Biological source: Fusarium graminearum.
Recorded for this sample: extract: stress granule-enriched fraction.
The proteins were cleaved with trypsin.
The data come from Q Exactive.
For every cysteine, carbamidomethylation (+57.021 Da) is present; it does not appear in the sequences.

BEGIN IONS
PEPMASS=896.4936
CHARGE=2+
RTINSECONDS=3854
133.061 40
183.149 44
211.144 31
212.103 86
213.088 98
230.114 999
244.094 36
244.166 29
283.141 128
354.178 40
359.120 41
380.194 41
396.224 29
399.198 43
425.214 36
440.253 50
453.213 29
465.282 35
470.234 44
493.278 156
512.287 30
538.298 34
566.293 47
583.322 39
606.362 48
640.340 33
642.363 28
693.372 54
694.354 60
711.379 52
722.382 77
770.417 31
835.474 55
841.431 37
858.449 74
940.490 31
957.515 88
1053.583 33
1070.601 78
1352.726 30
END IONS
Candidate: AGGNVALGAFVLPNAPIPN
ID confidence: secure
Mods: none; Monoisotopic mass: 1790.9679 Da; Precursor error: +2.6 ppm; Intensity explained: 87%; Protein match: Endonuclease (FUG_LOCUS103885, A0A2H3FYC1); Order not fixed by the main ion series: A1-V5, P13-A15, P16-I17
Peak assignments: 133.06: y1, 230.11: y2, 440.25: y4, 722.38: y7, 835.47: y8, 399.20: b5, 470.23: b6, 583.32: b7, 640.34: b8, 711.38: b9, 858.45: b10, 957.52: b11, 1070.60: b12, 1352.73: b15, 212.10: y2-H2O, 213.09: y2-NH3, 453.21: b6-NH3, 566.29: b7-NH3, 693.37: b9-H2O, 694.35: b9-NH3, 841.43: b10-NH3, 940.49: b11-NH3, 1053.58: b12-NH3, 183.15: internal LP-CO, 211.14: internal LP, 283.14: internal PNA, 380.19: internal PNAP, 396.22: internal LPNA, 493.28: internal PNAPI